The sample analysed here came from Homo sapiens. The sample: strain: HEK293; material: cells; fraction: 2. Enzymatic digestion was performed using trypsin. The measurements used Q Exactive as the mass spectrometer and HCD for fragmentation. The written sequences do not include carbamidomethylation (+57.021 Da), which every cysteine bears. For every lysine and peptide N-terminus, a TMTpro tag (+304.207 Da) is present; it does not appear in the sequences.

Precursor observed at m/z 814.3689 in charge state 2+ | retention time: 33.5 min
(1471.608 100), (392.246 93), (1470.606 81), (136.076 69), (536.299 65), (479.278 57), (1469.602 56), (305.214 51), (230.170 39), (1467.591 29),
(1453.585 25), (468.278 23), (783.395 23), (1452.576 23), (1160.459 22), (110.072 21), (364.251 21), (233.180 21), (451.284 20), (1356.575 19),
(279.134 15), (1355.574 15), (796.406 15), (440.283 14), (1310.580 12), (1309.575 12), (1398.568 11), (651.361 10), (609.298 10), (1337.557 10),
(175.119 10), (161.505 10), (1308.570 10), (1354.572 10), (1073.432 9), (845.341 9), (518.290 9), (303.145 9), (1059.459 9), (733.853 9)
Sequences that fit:
  YSGGNYRDNYD (75%)
Precursor neutral mass: 1626.723 Da
Explained peaks:
(1471.608 100) <unassigned>, (392.246 93) <unassigned>, (1470.606 81) <unassigned>, (136.076 69) <imm. Y>, (536.299 65) <unassigned>, (479.278 57) <unassigned>, (1469.602 56) <unassigned>, (305.214 51) <whole tag>, (230.170 39) <unassigned>, (1467.591 29) <unassigned>,
(1453.585 25) <unassigned>, (468.278 23) <b(1)>, (783.395 23) <b(5)>, (1452.576 23) <unassigned>, (1160.459 22) <y(10)>, (110.072 21) <unassigned>, (364.251 21) <unassigned>, (233.180 21) <unassigned>, (451.284 20) <unassigned>, (1356.575 19) <unassigned>,
(279.134 15) <unassigned>, (1355.574 15) <unassigned>, (796.406 15) <unassigned>, (440.283 14) <a(1)>, (1310.580 12) <unassigned>, (1309.575 12) <unassigned>, (1398.568 11) <unassigned>, (651.361 10) <unassigned>, (609.298 10) <b(8)++>, (1337.557 10) <unassigned>,
(175.119 10) <unassigned>, (161.505 10) <unassigned>, (1308.570 10) <unassigned>, (1354.572 10) <unassigned>, (1073.432 9) <y(9)>, (845.341 9) <y(6)>, (518.290 9) <unassigned>, (303.145 9) <unassigned>, (1059.459 9) <unassigned>, (733.853 9) <unassigned>